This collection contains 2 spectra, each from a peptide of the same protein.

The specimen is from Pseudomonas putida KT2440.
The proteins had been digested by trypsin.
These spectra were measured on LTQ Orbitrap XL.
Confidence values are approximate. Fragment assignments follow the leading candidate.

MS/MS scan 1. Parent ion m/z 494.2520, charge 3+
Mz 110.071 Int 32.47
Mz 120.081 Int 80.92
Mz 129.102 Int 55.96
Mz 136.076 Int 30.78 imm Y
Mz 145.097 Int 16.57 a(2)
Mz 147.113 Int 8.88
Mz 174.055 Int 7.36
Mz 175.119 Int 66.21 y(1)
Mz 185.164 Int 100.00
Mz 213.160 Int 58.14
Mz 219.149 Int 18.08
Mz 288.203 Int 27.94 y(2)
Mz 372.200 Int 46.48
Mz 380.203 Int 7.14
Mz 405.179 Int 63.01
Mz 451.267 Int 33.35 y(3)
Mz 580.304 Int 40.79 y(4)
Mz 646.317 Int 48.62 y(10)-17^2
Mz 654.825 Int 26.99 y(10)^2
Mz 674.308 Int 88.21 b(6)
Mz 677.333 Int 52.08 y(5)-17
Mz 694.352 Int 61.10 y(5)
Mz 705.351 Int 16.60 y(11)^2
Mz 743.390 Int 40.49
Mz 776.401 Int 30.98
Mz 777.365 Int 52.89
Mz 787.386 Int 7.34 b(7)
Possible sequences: {"ATTRDEINEYLR": "99%"}

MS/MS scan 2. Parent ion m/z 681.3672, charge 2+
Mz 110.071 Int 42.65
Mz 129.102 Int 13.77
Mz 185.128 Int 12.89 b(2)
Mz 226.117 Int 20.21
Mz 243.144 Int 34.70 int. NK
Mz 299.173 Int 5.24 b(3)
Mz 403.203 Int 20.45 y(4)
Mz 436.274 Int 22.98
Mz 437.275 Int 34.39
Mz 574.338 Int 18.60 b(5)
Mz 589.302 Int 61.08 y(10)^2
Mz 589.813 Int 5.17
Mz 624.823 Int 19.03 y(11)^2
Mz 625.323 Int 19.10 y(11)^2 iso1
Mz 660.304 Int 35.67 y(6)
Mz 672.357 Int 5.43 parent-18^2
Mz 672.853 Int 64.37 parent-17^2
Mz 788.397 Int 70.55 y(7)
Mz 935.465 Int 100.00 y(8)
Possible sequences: {"LANKFKQEGNGR": "99%"}

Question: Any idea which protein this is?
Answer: Glyceraldehyde-3-phosphate dehydrogenase (gapB, Q88KZ0).

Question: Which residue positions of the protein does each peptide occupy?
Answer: LANKFKQEGNGR (101-112), ATTRDEINEYLR (397-408).

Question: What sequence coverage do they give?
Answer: 5% coverage, from 24 of 487 residues.